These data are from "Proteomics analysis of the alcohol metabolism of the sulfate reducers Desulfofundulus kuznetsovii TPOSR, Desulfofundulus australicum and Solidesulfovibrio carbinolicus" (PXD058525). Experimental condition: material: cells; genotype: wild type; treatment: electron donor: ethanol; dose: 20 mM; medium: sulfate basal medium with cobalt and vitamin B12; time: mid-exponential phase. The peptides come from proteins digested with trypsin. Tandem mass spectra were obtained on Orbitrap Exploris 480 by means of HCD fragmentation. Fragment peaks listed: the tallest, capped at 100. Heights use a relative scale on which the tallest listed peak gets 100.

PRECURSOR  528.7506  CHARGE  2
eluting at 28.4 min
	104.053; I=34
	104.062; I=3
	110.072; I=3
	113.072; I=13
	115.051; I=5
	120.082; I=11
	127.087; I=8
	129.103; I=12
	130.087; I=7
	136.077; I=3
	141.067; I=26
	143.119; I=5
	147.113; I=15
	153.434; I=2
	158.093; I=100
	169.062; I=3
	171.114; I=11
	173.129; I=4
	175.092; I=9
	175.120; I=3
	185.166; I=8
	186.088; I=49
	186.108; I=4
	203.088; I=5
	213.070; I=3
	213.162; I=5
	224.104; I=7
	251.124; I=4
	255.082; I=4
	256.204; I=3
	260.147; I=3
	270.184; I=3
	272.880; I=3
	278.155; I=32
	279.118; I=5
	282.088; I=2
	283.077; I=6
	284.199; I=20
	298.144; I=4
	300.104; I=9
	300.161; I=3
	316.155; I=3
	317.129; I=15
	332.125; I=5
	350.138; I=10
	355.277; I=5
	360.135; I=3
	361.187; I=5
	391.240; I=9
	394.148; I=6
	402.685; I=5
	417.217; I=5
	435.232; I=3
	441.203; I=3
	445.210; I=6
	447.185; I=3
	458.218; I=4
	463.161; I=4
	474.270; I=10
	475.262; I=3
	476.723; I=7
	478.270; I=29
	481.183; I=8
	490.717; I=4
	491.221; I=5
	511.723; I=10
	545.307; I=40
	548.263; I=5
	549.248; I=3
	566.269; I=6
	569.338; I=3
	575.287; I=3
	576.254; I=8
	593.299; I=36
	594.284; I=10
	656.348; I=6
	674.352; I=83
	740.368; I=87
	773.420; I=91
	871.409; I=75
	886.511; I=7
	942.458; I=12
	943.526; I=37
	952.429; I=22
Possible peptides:
1) NAMFDSIMK (0.99)
PTMs: none; Chemical formula: C45H73N11O14S2; Mass error: +8.2 ppm; Intensity explained: 49%; Cleavages seen: 7 of 8; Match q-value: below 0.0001
Annotated peaks:
  104.053 imm. M
  120.082 imm. F
  129.103 y1-H2O
  130.087 y1-NH3
  147.113 y1
  158.093 a2
  169.062 b2-NH3
  175.092 internal AM-CO
  186.088 b2
  203.088 internal AM
  251.124 internal MF-CO
  278.155 y2
  279.118 internal MF
  300.104 b3-NH3
  316.155 internal DSI
  317.129 b3
  332.125 internal FDS-H2O
  350.138 internal FDS
  391.240 y3
  394.148 internal MFD
  478.270 y4
  575.287 y5-H2O
  593.299 y5
  740.368 y6
  871.409 y7
Probable co-eluting peptide: LGIVEALREG (2+), giving b2 171.114, b3 284.199, y3 361.187, y4 474.270, y5 545.307, y6 674.352, y7 773.420, y9 943.526